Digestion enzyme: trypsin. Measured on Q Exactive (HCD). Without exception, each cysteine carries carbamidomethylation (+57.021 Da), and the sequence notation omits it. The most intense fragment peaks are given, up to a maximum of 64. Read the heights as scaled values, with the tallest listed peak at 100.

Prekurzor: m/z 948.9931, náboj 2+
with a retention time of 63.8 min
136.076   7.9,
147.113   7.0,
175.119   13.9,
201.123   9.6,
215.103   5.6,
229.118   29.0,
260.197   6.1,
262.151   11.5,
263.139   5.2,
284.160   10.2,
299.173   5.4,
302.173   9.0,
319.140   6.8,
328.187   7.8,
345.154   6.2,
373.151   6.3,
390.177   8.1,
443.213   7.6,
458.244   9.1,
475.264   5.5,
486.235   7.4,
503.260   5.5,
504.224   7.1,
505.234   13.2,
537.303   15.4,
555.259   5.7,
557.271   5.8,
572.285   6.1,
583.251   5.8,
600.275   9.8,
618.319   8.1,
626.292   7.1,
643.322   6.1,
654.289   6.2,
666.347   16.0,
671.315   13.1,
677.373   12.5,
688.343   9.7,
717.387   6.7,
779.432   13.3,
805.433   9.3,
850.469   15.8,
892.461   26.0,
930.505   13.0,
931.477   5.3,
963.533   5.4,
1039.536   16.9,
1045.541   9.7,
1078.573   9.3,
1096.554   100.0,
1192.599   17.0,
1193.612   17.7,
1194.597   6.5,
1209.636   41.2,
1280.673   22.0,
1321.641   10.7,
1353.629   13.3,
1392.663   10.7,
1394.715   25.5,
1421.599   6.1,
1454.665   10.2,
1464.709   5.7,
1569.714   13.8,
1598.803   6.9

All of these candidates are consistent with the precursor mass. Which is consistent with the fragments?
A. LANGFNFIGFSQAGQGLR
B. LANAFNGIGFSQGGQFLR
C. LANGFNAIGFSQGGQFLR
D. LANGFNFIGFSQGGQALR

C, sequence LANGFNAIGFSQGGQFLR. b and y ion matches: 7 for A, 10 for B, 13 for C and 7 for D.

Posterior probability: 99%
Interpreted peaks:
175.119: y1
299.173: b3
319.140: int NGF
390.177: int ANGF
475.264: a5
486.235: b5-NH3
503.260: b5
600.275: b6-NH3
671.315: b7-NH3
677.373: y6
688.343: b7
805.433: y7
892.461: y8
1039.536: y9
1096.554: y10
1192.599: y11-NH3
1193.612: y11-NH3 iso1
1209.636: y11
1280.673: y12
1394.715: y13
1598.803: y15